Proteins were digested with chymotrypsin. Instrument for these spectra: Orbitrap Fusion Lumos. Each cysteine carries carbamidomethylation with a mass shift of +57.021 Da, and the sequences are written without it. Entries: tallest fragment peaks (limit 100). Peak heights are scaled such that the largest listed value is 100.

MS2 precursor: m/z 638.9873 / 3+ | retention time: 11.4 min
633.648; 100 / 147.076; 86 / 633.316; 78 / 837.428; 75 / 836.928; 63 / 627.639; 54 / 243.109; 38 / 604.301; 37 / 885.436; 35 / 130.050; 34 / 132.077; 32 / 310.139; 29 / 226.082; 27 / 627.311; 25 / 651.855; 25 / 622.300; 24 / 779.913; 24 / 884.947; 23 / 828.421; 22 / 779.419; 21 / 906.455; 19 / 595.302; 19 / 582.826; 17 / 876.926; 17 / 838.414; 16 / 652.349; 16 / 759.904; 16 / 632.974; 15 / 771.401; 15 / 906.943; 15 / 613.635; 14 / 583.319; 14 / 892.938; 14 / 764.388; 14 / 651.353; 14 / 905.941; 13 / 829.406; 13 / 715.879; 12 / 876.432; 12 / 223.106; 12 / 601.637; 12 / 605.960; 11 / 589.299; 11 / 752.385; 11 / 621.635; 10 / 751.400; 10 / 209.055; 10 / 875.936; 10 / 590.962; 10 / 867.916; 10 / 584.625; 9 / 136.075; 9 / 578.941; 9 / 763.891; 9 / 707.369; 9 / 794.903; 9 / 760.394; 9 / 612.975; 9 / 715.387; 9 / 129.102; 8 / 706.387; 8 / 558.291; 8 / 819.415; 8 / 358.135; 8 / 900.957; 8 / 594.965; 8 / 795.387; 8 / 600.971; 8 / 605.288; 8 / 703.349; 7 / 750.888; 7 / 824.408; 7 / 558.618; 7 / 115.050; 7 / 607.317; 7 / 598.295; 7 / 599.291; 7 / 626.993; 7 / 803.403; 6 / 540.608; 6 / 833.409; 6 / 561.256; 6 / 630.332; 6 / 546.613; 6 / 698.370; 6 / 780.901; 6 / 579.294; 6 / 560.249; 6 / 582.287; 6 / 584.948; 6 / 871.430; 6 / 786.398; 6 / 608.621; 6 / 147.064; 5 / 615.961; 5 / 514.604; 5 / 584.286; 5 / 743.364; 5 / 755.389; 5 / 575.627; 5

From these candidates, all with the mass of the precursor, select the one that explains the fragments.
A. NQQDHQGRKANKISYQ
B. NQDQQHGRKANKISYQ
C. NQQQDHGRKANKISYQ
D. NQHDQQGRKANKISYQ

Option: B; peptide: NQDQQHGRKANKISYQ.

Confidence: firm, 99%
Labelled peaks: y1-NH3 = 130.050, Imm-Y = 136.075, y1 = 147.076, b2-NH3 = 226.082, b2 = 243.109, y2 = 310.139, b3 = 358.135, y14(3+) = 558.291, b10(2+) = 582.287, y10(2+) = 582.826, y15(3+) = 600.971, prec-NH3(3+) = 633.316, prec-NH3(3+) isotope = 633.648, y11(2+) = 651.353, b12(2+) = 703.349, y12-H2O(2+) = 706.387, y12(2+) = 715.387, b13-H2O(2+) = 750.888, y6 = 752.385, b13(2+) = 759.904, y13(2+) = 779.419, b14-NH3(2+) = 794.903, b14(2+) = 803.403, y14-NH3(2+) = 828.421, y14(2+) = 836.928, y14(2+) isotope = 837.428, b15-H2O(2+) = 875.936, b15-NH3(2+) = 876.432, b15-NH3(2+) isotope = 876.926, b15(2+) = 884.947, y15(2+) = 900.957